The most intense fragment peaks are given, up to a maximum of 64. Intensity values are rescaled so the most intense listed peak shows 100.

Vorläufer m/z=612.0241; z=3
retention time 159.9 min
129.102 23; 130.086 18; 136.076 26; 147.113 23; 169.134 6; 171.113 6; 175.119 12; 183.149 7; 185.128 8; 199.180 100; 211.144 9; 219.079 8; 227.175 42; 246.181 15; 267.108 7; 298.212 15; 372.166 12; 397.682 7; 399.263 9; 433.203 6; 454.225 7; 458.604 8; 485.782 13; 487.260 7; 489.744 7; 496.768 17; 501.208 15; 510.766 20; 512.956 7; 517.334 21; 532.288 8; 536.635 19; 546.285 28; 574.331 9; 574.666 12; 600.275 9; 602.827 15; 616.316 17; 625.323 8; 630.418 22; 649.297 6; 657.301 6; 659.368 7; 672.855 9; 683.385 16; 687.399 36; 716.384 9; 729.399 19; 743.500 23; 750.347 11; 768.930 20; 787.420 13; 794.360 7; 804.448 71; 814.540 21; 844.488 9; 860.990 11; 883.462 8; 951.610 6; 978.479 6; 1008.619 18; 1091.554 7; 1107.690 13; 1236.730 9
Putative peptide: LIAYHEVGHALIGTLVK, almost certain
Mods: none
Molecular formula: C86H140N22O22
Calculated mass: 1833.0513 Da
Explained intensity: 74%
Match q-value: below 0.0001
Observed mass: 1833.050 Da
Order not fixed by the main ion series: G13-L15
Assigned peaks: 199.18 (a2), 804.45 (y15^2), 227.18 (b2), 687.40 (y13^2), 546.29 (b10^2), 136.08 (imm(Y)), 129.10 (y1-H2O), 743.50 (y7), 147.11 (y1), 630.42 (y6), 814.54 (y8), 517.33 (y5), 768.93 (y14^2), 510.77 (b9^2), 729.40 (b14-H2O^2), 536.64 (y15^3), 1008.62 (y10), 130.09 (y1-NH3), 602.83 (b11^2), 246.18 (y2), 501.21 (int(AYHE)), 298.21 (b3), 1107.69 (y11), 372.17 (int(AYH)), 574.67 (y16^3+i), 860.99 (y16^2), 1236.73 (y12), 399.26 (y8-NH3^2), 574.33 (y16^3), 185.13 (int(IA)), 883.46 (b8), 659.37 (b12^2), 512.96 (y14^3), 1091.55 (b10), 267.11 (int(HE)), 171.11 (int(IG))

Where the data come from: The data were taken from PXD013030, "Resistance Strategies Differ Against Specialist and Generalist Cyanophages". Sample details: organism: Synechococcus; treatment: uninfected. Protease used: trypsin. MS/MS on Q Exactive, fragmentation by HCD.